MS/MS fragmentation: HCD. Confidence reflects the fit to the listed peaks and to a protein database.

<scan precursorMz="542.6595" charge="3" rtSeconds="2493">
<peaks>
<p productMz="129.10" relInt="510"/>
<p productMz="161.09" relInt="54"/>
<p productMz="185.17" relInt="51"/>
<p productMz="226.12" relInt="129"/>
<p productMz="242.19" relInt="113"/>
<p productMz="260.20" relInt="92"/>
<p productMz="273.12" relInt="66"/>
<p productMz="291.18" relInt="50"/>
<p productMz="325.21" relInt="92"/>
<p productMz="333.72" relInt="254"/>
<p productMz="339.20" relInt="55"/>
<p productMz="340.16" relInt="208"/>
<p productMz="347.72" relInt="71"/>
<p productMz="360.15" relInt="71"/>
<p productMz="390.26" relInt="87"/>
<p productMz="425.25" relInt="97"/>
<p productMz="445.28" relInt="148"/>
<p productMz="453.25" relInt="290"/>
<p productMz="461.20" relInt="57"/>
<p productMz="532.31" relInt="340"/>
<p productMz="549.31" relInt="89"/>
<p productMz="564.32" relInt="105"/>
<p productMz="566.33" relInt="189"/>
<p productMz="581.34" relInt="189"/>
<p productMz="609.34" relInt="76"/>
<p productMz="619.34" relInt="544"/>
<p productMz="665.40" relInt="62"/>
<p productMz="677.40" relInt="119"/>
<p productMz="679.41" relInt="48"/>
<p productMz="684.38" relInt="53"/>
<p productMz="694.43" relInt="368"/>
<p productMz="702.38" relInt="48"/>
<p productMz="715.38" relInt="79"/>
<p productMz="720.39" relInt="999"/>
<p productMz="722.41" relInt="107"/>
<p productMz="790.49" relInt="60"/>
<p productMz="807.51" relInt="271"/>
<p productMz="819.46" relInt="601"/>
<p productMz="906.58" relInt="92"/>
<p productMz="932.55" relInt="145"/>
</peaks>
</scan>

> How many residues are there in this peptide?
Length: 15 residues.

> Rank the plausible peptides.
LKPQNILVTSSGQIK - 0.99

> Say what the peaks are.
720.39 = y7, 819.46 = y8, 619.34 = y6, 129.10 = y1-H2O, 694.43 = b6, 532.31 = y5, 453.25 = internal-PQNI, 807.51 = b7, 340.16 = internal-PQN, 566.33 = internal-PQNIL, 581.34 = b5, 445.28 = y4, 932.55 = y9, 226.12 = internal-PQ, 677.40 = b6-NH3, 242.19 = b2, 564.32 = b5-NH3, 906.58 = b8, 260.20 = y2, 360.15 = internal-SSGQ, 347.72 = b6++, 273.12 = internal-SGQ, 665.40 = internal-PQNILV, 790.49 = b7-NH3, 339.20 = b6-NH3++, 684.38 = y13-NH3++, 291.18 = b5++, 702.38 = y7-H2O

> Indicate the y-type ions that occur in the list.
y2, y4, y5, y6, y7, y8 and y9.

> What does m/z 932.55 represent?
The peak at m/z 932.55 is the ion y9, which here means the last 9 residues (LVTSSGQIK), charge 1+.